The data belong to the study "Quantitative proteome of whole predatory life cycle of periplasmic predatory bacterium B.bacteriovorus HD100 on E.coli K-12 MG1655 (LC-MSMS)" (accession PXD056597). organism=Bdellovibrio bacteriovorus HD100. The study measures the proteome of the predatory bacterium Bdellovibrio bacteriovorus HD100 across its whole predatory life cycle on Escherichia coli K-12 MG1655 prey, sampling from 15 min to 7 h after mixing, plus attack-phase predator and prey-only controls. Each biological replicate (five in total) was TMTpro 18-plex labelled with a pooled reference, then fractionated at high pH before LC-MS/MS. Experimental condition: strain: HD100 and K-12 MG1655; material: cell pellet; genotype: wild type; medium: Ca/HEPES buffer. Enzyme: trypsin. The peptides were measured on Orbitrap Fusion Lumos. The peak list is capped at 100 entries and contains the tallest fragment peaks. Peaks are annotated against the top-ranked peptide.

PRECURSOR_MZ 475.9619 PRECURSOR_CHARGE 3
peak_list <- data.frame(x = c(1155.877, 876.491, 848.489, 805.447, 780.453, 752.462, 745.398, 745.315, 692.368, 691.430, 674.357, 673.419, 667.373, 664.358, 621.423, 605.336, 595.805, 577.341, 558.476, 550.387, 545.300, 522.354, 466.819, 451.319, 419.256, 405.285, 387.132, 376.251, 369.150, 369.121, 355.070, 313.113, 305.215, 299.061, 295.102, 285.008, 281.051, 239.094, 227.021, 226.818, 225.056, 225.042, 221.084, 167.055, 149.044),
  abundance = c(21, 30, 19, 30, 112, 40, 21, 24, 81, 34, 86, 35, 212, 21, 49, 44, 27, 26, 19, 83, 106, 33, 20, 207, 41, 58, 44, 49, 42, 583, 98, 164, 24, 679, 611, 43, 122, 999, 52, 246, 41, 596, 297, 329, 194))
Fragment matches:
  451.319 y1
  550.387 y2
  621.423 y3
  419.256 b1
  605.336 b2
  692.368 b3
  805.447 b4
  876.491 b5
  674.357 b3-H2O
  577.341 a2
  848.489 a5
  305.215 intact tag
Rank 1: [+304.2071]-NWSLAVK[+304.2071]
Confidence: 90%
Alternative assignments: none
Modifications: a TMTpro tag on the N-terminus and a TMTpro tag on K7
Cleavages seen: 6 of 6
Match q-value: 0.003
Measured neutral mass: 1424.864 Da
Residues the ladder does not order: none